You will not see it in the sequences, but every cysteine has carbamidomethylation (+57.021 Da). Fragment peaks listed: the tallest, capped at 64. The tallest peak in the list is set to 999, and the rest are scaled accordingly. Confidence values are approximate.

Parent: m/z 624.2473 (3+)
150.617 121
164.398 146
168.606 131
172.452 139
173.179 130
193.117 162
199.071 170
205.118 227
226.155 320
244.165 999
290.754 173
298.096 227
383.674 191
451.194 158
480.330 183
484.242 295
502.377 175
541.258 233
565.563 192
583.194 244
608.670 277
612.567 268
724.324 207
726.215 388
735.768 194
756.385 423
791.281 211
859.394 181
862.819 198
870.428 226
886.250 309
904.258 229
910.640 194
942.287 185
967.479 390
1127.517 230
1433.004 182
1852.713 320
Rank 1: ESCDHDCPNSKCHPK
How sure: 99%
Next best: none in contention
Elemental formula: C72H111N25O28S3
Precursor mass error: +0.4 ppm
Backbone bonds with an ion: 7 of 14
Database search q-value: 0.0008
Source protein: LDL receptor repeat-containing protein egg-1 (egg-1, Q09967)
Position in protein: 362-376
Precursor neutral mass: 1869.720 Da
Specificity: one end was not made by the enzyme
Stretches of unproven order: E1-D6, S10-K11, C12-H13
Interpreted peaks:
244.165  y2
756.385  y6
967.479  y8
726.215  b6-18
226.155  y2-18
886.250  b7-18
484.242  y8^2
541.258  y4
1127.517  y9
904.258  b7
298.096  int(CH)
870.428  y7
724.324  int(PNSKCH)
862.819  b14^2
199.071  b2-18

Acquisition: Sample: Caenorhabditis elegans. Experimental condition: strain: syp-4::ha(ie29); gfp::cosa-1(meIs8); genotype: HA-tagged SYP-4, GFP-tagged COSA-1; material: meiotic nuclei from germline; time: young adult (48 hours after L1); medium: peptone-enriched nematode growth medium with E. coli OP50; treatment: bait: anti-HA antibody (SYP-4::HA); extract: anti-HA immunoprecipitation, in-gel digestion. Digestion protease: chymotrypsin.